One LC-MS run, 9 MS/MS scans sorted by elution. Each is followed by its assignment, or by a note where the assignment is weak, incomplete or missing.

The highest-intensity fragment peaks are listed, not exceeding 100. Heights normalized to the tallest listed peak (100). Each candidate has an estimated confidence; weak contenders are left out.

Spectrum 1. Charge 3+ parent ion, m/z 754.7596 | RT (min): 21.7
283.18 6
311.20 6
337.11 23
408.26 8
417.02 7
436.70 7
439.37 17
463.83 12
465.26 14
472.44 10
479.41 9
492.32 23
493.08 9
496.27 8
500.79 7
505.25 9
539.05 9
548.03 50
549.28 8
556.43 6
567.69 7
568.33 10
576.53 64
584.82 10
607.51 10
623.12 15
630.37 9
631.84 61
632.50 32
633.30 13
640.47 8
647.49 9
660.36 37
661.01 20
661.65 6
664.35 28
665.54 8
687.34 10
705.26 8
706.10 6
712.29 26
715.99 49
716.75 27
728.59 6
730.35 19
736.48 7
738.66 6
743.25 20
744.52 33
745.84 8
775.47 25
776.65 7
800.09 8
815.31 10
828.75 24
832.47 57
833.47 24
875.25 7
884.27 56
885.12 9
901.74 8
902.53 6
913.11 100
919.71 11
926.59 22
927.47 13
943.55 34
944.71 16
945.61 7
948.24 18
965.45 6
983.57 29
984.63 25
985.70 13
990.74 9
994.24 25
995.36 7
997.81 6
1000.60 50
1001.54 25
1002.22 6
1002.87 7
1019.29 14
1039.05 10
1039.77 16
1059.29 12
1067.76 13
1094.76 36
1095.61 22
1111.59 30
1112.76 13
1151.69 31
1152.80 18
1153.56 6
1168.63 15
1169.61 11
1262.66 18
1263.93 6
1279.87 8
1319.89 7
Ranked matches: not identified

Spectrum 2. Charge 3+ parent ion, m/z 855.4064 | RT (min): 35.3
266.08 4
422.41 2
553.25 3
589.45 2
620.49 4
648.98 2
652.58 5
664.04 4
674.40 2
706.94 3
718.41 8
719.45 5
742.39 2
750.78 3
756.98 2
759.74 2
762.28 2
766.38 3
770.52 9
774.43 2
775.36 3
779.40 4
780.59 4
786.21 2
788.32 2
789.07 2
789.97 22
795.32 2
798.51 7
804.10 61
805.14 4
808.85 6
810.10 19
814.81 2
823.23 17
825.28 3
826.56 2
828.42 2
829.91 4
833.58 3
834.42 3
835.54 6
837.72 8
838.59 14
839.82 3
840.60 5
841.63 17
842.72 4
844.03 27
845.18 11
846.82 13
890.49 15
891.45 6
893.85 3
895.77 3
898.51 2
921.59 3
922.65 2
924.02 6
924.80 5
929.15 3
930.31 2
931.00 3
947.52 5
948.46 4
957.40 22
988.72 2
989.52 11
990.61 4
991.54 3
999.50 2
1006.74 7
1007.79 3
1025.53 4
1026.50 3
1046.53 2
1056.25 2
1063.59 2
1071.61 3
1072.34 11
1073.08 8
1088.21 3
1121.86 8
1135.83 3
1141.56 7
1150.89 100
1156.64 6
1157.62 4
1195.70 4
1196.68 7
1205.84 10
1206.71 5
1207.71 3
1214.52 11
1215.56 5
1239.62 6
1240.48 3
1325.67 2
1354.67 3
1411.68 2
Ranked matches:
#1 HQGVMVGMGQK(+57.02)DSYVGDEAQSKR (prob. 55%)
#2 HQGVMVGMGQKD(+57.02)SYVGDEAQSKR (prob. 15%)
Fragment assignments (best match): 266.08 b2, 553.25 b5, 589.45 y5, 620.49 y11^2, 718.41 y6, 770.52 y13^2, 804.10 y22-H2O^3 or y22-NH3^3, 810.10 y22^3, 823.23 b8-NH3, 837.72 b15^2, 890.49 y8, 891.45 y8 isotope, 957.40 y17^2, 989.52 y9, 990.61 y9 isotope, 1025.53 b10, 1026.50 b10 isotope, 1072.34 y19^2, 1214.52 y22^2, 1239.62 y11, 1240.48 y11 isotope, 1325.67 b12, 1354.67 y12

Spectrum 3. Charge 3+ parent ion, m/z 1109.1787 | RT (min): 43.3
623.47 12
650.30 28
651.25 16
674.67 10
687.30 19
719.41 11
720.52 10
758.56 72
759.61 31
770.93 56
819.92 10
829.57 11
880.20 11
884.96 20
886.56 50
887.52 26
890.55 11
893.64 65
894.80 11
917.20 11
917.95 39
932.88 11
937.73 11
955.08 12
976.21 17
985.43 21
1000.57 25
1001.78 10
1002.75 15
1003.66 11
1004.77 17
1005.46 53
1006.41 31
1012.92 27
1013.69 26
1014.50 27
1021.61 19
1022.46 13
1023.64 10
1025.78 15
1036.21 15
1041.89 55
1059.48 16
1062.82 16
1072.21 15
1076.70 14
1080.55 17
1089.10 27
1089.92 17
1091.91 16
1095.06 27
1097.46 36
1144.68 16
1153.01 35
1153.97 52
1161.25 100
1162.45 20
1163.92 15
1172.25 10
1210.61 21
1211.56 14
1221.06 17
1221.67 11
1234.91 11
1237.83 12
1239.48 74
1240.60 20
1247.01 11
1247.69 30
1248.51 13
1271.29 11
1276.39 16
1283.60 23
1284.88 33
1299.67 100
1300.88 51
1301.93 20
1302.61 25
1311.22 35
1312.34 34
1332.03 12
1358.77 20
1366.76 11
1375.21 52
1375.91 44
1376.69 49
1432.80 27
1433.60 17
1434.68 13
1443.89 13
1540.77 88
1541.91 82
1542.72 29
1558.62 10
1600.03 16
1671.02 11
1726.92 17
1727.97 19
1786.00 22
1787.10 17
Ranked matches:
#1 GFSGLDGAKGDAGPAGP(+15.99)KGEPGSP(+15.99)GENGAP(+15.99)GQMGPR (prob. 50%)
#2 GFSGLDGAKGDAGP(+15.99)AGPKGEPGSP(+15.99)GENGAP(+15.99)GQMGPR (prob. 5%)
#3 GFSGLDGAKGDAGPAGP(+15.99)KGEPGSP(+15.99)GENGAPGQM(+15.99)GPR (prob. 5%)
Fragment assignments (best match): 687.30 b8-H2O, 758.56 y7, 759.61 y7 isotope, 770.93 y16^2, 829.57 y8, 886.56 y9, 887.52 y9 isotope, 890.55 b10, 893.64 b20^2, 1000.57 y10, 1005.46 b11, 1006.41 b11 isotope, 1076.70 b12, 1097.46 y23^2, 1161.25 y25^2, 1163.92 b26^2, 1247.01 y27^2, 1283.60 b15-H2O, 1284.88 b29^2, 1299.67 y13, 1311.22 y28^2, 1358.77 b16, 1375.21 y30^2, 1432.80 y31^2, 1540.77 y16, 1541.91 y16 isotope, 1600.03 b18, 1726.92 y18, 1727.97 y18 isotope, 1786.00 b20, 1787.10 b20 isotope

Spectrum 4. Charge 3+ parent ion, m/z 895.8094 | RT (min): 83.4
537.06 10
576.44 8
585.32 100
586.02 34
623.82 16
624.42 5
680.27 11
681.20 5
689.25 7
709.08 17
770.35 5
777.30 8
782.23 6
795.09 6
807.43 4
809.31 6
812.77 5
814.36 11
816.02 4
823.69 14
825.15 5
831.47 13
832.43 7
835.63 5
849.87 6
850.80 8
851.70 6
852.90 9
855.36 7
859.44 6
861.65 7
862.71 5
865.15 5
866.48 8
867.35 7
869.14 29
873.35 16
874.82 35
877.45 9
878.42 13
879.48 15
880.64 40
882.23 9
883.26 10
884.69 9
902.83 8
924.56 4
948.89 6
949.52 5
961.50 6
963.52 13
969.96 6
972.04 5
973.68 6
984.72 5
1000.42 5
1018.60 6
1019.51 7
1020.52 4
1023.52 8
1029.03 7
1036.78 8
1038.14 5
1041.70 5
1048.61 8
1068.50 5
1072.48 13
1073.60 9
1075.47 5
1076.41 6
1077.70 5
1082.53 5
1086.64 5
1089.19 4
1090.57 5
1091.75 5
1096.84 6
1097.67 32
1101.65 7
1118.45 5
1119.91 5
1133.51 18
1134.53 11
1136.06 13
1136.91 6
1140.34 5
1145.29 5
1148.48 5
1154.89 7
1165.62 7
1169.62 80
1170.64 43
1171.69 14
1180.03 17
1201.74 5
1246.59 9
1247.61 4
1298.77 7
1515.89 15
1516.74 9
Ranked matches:
#1 (+43.01)-ANVADTKLYDILGVPPGASENELKK (prob. 50%)
Fragment assignments: 537.06 y10^2, 585.32 y11^2, 807.43 b15^2, 884.69 b17^2, 972.04 y18^2, 1019.51 b9, 1020.52 b9 isotope, 1072.48 y10, 1073.60 y10 isotope, 1086.64 y20^2, 1169.62 y11, 1170.64 y11 isotope, 1180.03 y22^2

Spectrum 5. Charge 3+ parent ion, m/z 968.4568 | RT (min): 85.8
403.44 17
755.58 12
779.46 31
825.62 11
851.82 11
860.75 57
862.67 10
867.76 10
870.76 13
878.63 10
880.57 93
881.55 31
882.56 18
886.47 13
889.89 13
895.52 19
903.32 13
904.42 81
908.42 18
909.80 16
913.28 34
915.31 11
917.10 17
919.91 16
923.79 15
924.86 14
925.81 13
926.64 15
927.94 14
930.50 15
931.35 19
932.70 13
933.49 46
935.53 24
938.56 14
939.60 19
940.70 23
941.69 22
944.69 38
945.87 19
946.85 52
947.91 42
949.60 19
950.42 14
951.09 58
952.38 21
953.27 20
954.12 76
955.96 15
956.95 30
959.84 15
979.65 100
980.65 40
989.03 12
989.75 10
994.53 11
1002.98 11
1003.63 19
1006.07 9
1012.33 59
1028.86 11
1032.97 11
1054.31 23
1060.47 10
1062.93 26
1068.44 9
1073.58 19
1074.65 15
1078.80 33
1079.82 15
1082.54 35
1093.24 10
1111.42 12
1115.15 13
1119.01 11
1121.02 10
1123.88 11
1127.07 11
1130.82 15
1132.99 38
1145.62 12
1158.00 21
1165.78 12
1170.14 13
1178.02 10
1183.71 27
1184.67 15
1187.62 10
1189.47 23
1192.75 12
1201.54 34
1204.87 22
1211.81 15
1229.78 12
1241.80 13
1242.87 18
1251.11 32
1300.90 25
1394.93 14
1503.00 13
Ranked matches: no peptide assigned

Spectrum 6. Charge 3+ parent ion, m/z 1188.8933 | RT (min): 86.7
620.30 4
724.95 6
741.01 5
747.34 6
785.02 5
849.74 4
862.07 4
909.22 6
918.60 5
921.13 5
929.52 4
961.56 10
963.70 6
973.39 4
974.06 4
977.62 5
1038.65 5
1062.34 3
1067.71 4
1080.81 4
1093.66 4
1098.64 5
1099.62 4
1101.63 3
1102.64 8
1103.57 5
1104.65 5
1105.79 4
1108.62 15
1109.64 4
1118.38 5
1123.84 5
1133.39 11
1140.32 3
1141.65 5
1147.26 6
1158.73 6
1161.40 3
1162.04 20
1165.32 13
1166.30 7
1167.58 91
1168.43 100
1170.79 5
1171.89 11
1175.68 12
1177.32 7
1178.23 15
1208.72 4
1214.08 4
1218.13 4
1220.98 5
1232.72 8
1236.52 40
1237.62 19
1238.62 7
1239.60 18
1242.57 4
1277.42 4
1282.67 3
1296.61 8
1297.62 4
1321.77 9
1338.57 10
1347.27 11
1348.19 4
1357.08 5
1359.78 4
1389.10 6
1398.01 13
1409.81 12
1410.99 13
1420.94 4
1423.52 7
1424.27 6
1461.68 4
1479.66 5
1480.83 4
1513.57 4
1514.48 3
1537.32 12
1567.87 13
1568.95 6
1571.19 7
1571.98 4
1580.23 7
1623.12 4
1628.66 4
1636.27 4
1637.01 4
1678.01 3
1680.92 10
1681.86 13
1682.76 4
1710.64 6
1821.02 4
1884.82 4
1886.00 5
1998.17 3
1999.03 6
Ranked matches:
#1 (+57.02)-FRC(+57.02)PETLFQPSFIGMESAGIHETTYNSIM(+15.99)K (prob. 65%)
#2 FRC(+57.02)PE(+57.02)TLFQPSFIGMESAGIHETTYNSIM(+15.99)K (prob. 10%)
Fragment assignments (best match): 747.34 b5, 961.56 b7, 1102.64 y9, 1103.57 y9 isotope, 1108.62 b8, 1109.64 b8 isotope, 1165.32 y21^2, 1236.52 b9, 1237.62 b9 isotope, 1239.60 y10, 1296.61 b22^2, 1338.57 b23-H2O^2 or b23-NH3^2, 1347.27 b23^2, 1398.01 b24^2, 1409.81 y12, 1410.99 y12 isotope, 1567.87 y14 or b12, 1680.92 b13 or y29^2

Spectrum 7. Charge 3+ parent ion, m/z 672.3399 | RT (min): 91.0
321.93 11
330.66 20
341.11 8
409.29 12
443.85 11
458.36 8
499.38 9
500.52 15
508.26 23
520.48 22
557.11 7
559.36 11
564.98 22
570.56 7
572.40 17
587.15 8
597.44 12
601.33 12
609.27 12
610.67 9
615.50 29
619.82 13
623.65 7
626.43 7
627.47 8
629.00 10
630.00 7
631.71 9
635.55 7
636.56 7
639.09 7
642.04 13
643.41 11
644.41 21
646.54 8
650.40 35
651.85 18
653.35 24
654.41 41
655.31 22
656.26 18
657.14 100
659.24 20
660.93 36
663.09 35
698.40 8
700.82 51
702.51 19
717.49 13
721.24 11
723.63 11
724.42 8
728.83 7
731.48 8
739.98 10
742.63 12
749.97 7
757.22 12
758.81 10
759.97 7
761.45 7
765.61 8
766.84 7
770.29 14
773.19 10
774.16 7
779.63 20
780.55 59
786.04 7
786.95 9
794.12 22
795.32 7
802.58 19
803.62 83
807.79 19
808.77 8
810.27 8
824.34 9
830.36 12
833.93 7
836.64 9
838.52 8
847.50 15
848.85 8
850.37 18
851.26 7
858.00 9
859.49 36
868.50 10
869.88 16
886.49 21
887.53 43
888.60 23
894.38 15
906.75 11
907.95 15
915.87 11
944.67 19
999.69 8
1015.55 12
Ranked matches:
#1 VTEATITGLIQ(+0.98)GEEYSFR (prob. 50%)
#2 VTEATITGLIQGEEYSFR as its M+1 isotope (prob. 40%)
Taxon: Mus musculus
Fragment assignments (best match): 409.29 y3, 443.85 b9^2, 500.52 b10^2, 564.98 b11^2, 572.40 y4, 597.44 b6-H2O, 615.50 b6, 650.40 y11^2, 698.40 b7-H2O, 700.82 y12^2, 830.36 y6, 847.50 b16^2, 886.49 b9, 887.53 y7, 888.60 y7 isotope, 999.69 b10

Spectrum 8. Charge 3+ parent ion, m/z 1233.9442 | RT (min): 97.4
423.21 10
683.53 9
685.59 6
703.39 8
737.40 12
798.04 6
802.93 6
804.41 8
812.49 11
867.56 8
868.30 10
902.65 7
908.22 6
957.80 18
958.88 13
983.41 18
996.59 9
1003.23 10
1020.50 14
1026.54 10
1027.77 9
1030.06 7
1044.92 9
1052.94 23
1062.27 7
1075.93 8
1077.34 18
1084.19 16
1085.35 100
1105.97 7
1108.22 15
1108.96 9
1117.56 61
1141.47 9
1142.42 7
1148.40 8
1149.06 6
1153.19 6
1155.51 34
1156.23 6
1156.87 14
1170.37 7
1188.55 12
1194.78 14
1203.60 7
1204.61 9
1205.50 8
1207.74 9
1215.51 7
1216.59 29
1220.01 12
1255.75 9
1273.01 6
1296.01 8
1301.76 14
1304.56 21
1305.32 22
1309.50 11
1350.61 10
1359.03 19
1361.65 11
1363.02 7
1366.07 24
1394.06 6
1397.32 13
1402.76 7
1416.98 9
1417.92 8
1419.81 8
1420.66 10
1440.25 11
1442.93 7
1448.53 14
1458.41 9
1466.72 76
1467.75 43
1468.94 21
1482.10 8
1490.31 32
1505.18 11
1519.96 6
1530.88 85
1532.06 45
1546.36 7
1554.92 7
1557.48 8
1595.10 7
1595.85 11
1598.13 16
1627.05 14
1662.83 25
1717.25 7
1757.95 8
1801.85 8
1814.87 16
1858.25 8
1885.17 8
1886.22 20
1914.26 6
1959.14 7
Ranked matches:
#1 FTQAGSEVSALLGRIPSAVGYQ(+0.98)PTLATDMGTM(+15.99)QER (prob. 95%)
Modifications: deamidation on Q22 and oxidation on M32
Taxon: Mus musculus
Order not shown by the fragments: F1-A4, G5-S6, V8-S9, R14-I15, P16-V19, G20-Y21, A26-T27, G30-R35
Fragment assignments: 685.59 y12^2, 703.39 b7-H2O, 737.40 y6, 868.30 y7, 983.41 y8, 1052.94 b21^2, 1085.35 y20^2 or y31^3, 1117.56 b22^2, 1155.51 y10, 1204.61 b12, 1205.50 b12 isotope, 1207.74 b24-H2O^2, 1216.59 b24^2, 1220.01 y22^2, 1305.32 y24^2, 1361.65 y25^2, 1397.32 y26^2, 1416.98 b28^2, 1466.72 y13, 1467.75 y13 isotope, 1490.31 y28^2, 1530.88 b15, 1532.06 b15 isotope, 1554.92 y29^2, 1595.85 y14, 1627.05 y31^2, 1885.17 b19

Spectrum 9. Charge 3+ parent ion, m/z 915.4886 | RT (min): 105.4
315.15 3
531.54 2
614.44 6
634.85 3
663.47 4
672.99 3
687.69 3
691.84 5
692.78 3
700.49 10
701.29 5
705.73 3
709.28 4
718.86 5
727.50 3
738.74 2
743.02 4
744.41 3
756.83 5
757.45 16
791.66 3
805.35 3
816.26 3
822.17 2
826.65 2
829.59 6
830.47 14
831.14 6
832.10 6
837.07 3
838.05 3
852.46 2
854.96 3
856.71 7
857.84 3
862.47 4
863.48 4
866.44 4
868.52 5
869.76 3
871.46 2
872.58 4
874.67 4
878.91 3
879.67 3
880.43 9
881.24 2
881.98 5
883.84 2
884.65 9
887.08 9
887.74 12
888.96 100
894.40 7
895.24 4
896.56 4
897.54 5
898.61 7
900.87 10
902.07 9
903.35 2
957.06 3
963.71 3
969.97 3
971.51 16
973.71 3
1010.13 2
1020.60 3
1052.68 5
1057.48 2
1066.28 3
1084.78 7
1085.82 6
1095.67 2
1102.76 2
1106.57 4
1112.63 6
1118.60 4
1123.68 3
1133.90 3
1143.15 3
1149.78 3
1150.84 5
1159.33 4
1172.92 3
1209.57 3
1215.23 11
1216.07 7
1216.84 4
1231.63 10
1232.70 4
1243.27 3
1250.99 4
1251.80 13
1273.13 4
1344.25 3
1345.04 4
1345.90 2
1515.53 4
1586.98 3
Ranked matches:
#1 KAFEEAEKNAPAIIFIDELDAIAPK as its M+1 isotope (prob. 55%)
#2 KAFEEAEKN(+0.98)APAIIFIDELDAIAPK (prob. 25%)
Fragment assignments (best match): 315.15 y3, 614.44 y6, 700.49 b13^2, 727.50 y7, 830.47 b15^2, 887.08 b16^2, 971.51 y9, 1084.78 y10, 1085.82 y10 isotope, 1118.60 b10, 1215.23 b22^2, 1231.63 y11, 1232.70 y11 isotope

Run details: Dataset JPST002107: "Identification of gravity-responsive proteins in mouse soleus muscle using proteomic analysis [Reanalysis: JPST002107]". The sample originates from Mus musculus. The peptides come from proteins digested with trypsin. Instrument = LTQ Orbitrap Elite; fragmentation = CID. Fragment tolerance: 0.5 m/z.